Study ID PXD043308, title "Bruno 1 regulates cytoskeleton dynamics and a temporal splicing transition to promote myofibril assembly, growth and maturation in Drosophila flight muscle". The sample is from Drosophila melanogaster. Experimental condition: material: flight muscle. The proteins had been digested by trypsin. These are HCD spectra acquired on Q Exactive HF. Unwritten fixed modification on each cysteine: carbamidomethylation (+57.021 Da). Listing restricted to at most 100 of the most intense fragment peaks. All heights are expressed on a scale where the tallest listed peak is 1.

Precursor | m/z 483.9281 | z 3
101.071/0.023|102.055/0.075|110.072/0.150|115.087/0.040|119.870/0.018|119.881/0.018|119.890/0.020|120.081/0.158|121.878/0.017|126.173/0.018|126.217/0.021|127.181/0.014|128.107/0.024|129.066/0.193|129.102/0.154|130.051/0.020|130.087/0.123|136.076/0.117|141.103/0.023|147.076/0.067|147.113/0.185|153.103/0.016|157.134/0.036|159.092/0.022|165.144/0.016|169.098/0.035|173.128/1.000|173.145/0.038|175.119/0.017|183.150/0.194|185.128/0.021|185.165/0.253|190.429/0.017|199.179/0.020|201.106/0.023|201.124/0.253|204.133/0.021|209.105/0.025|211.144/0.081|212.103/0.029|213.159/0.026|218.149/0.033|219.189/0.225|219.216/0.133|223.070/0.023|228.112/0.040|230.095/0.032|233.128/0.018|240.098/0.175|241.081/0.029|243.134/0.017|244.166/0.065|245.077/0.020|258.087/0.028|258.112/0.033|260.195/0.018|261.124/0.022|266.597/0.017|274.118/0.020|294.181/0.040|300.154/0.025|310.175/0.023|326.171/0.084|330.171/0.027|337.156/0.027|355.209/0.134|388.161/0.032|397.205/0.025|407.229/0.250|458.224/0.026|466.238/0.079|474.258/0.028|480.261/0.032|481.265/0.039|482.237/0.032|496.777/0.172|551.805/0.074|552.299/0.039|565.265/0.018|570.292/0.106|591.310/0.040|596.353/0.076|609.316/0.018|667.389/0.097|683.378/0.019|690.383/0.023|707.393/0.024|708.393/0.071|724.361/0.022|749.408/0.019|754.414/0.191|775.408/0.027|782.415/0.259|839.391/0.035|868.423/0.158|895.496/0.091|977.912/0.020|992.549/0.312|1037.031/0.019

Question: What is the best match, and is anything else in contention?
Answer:
* SLEQPLDALQHAK (0.99)

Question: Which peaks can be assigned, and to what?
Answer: 101.071 imm(Q), 102.055 imm(E), 110.072 imm(H), 129.102 y1-H2O, 130.087 y1-NH3, 147.113 y1, 157.134 int AL-CO, 173.128 a2, 183.150 int PL-CO, 185.128 int AL, 201.124 b2, 209.105 int HA, 211.144 int PL, 218.149 y2, 243.134 int LE, 300.154 int LDA, 326.171 int PLD, 330.171 b3, 355.209 y3, 397.205 int PLDA, 458.224 b4, 466.238 y4-NH3, 496.777 y9 2+, 551.805 y10-H2O 2+, 552.299 y10-NH3 2+, 596.353 y5, 667.389 y6, 782.415 y7, 895.496 y8, 992.549 y9

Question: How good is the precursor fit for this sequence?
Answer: From the calculated m/z, 483.9281, an error of +0.1 ppm follows.